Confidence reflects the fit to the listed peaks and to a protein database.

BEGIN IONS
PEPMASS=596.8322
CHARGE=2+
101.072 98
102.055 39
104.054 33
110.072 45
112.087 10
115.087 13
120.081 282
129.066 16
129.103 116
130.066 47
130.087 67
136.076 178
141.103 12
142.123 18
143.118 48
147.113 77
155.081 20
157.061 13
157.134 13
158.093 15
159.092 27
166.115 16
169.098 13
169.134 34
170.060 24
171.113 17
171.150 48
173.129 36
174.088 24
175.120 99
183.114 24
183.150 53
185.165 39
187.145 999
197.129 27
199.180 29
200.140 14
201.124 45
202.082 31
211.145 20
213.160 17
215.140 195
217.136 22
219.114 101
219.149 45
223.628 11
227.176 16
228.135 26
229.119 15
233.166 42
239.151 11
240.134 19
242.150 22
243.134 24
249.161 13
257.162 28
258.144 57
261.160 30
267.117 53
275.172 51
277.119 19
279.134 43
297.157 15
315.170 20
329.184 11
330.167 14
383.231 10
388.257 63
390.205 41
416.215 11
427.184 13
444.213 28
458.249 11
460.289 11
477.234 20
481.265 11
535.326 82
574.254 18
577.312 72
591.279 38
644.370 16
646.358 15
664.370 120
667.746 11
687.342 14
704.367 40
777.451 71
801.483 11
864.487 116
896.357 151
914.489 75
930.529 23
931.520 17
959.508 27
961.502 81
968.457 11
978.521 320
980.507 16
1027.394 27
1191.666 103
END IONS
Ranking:
- TLNSLEFLQK - 0.99
Mods: none; Theoretical neutral mass: 1191.6499 Da; Error: -0.1 ppm; Protein: Prefoldin subunit 3 (Tb07.8P12.860, Q57TZ7); Residues the ladder does not order: T1-L2
Matched peaks: 187.145 a2+, 978.521 y8+, 120.081 Imm-F, 215.140 b2+, 664.370 y5+, 864.487 y7+, 129.103 y1-H2O+, 101.072 Imm-Q, 535.326 y4+, 961.502 y8-NH3+, 147.113 y1+, 777.451 y6+, 130.087 y1-NH3+, 388.257 y3+, 258.144 y2-NH3+, 275.172 y2+, 201.124 internal-SL, 233.166 internal-FL-CO, 390.205 internal-LEF, 102.055 Imm-E, 173.129 internal-SL-CO, 202.082 internal-NS, 261.160 internal-FL, 444.213 internal-NSLE, 257.162 y2-H2O+, 197.129 b2-H2O+, 228.135 internal-LN, 183.114 internal-SL-H2O, 174.088 internal-NS-CO, 243.134 internal-LE, 242.150 internal-LQ, 477.234 internal-SLEF, 315.170 internal-LNS, 277.119 internal-EF, 297.157 internal-LNS-H2O, 646.358 y5-H2O+, 200.140 internal-LN-CO, 330.167 internal-SLE, 329.184 b3+, 416.215 b4+

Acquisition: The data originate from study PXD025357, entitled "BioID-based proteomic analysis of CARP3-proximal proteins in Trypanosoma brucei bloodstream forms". The sample material stems from Trypanosoma brucei. The sample: material: cells; time: bloodstream form. The enzyme used for digestion was trypsin. Instrument used: Q Exactive. The software merged each recognised isotope cluster into one peak at charge 1.